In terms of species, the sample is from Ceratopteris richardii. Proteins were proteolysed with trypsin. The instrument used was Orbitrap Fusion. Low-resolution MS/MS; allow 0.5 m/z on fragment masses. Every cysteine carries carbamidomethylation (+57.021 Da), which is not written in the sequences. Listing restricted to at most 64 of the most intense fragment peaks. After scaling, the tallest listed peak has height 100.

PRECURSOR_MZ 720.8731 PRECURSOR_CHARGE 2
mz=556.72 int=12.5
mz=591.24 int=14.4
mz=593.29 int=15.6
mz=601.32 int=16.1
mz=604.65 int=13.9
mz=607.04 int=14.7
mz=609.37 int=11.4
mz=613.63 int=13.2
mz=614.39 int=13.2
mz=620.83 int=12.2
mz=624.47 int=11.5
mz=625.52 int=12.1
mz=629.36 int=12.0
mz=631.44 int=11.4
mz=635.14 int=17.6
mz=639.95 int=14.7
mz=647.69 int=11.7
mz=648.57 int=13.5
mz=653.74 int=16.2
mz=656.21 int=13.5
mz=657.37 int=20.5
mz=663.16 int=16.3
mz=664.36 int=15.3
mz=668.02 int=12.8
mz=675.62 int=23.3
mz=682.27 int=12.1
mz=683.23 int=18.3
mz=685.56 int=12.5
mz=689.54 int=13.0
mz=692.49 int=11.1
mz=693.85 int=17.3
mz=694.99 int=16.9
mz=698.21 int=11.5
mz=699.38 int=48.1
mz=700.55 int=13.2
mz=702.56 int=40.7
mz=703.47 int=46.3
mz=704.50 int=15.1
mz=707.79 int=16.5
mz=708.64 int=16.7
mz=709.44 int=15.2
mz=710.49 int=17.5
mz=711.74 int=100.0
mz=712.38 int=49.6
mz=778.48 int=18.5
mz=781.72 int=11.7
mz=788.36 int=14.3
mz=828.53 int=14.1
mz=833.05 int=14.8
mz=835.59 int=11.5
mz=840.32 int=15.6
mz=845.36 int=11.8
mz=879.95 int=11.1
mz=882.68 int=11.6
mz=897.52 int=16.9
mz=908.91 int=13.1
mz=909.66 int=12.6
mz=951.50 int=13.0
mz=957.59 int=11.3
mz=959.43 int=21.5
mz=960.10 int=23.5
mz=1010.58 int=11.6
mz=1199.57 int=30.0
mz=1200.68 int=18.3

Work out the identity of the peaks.
* 675.62 = y5
* 711.74 = prec-18(2+)
* 951.50 = y7

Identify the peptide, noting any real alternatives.
LQTFYIEELER
Match probability: 0.95

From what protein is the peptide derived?
Chlororespiratory reduction31 (KP509_13G031600, A0A8T2TEH5), residues 219 to 229.